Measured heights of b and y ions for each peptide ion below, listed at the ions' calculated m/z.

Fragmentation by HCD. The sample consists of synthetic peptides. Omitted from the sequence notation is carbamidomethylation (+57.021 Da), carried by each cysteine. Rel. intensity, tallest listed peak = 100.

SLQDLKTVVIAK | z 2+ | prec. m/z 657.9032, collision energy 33
  1168.694  9 <b(11)>
  1114.683  29 <y(10)>
  1097.656  21 <b(10)>
  986.624  59 <y(9)>
  984.572  51 <b(9)>
  885.504  34 <b(8)>
  871.598  27 <y(8)>
  786.436  24 <b(7)>
  758.513  52 <y(7)>
  685.388  12 <b(6)>
  630.419  38 <y(6)>
  614.387  20 <y(11)++>
  557.845  61 <y(10)++>
  557.293  21 <b(5)>
  549.332  61 <b(10)++>
  529.371  8 <y(5)>
  493.816  7 <y(9)++>
  444.209  46 <b(4)>
  430.302  24 <y(4)>
  343.198  7 <b(6)++>
  331.234  35 <y(3)>
  329.182  16 <b(3)>
  218.150  100 <y(2)>
  201.123  61 <b(2)>
  147.113  97 <y(1)>

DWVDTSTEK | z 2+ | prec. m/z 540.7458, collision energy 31
  779.378  100 <y(7)>
  680.310  62 <y(6)>
  565.283  23 <y(5)>
  483.232  1 <y(8)++>
  464.235  7 <y(4)>
  401.182  3 <b(3)>
  377.203  6 <y(3)>
  302.114  56 <b(2)>
  276.155  4 <y(2)>
  147.113  3 <y(1)>

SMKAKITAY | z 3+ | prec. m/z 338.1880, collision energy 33
  659.391  3 <b(6)>
  546.307  10 <b(5)>
  418.212  41 <b(4)>
  347.175  7 <b(3)>
  253.118  7 <y(2)>
  219.080  10 <b(2)>
  182.081  100 <y(1)>

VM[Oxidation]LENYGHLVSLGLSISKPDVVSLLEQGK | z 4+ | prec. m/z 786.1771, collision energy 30
  1184.652  75 <y(11)>
  1085.564  18 <b(20)++>
  1035.096  19 <y(20)++>
  985.562  51 <y(19)++>
  965.866  100 <y(27)+++>
  942.046  18 <y(18)++>
  937.505  13 <b(26)+++>
  928.171  15 <y(26)+++>
  915.477  26 <b(17)++>
  885.504  74 <y(17)++>
  815.419  15 <b(15)++>
  800.451  37 <y(15)++>
  774.436  42 <y(7)>
  771.903  13 <b(14)++>
  715.361  35 <b(13)++>
  700.393  25 <y(13)++>
  686.850  12 <b(12)++>
  657.377  19 <y(19)+++>
  656.877  15 <y(12)++>
  653.352  9 <b(18)+++>
  630.308  16 <b(11)++>
  592.830  16 <y(11)++>
  586.792  12 <b(10)++>
  574.320  31 <y(5)>
  537.258  40 <b(9)++>
  489.238  10 <b(4)>
  480.716  32 <b(8)++>
  461.235  23 <y(4)>
  360.195  18 <b(3)>
  332.193  21 <y(3)>
  247.111  68 <b(2)>
  204.134  19 <y(2)>
  147.113  26 <y(1)>

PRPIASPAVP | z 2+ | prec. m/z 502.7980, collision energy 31
  889.525  75 <b(9)>
  790.457  100 <b(8)>
  622.367  18 <b(6)>
  395.732  25 <b(8)++>
  360.214  28 <b(7)++>
  215.139  51 <y(2)>
  116.071  79 <y(1)>

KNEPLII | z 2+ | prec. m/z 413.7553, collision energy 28
  695.409  45 <b(6)>
  582.325  100 <b(5)>
  469.241  14 <b(4)>
  455.323  1 <y(4)>
  372.188  15 <b(3)>
  291.666  1 <b(5)++>
  245.186  17 <y(2)>
  243.145  4 <b(2)>
  235.124  1 <b(4)++>
  132.102  61 <y(1)>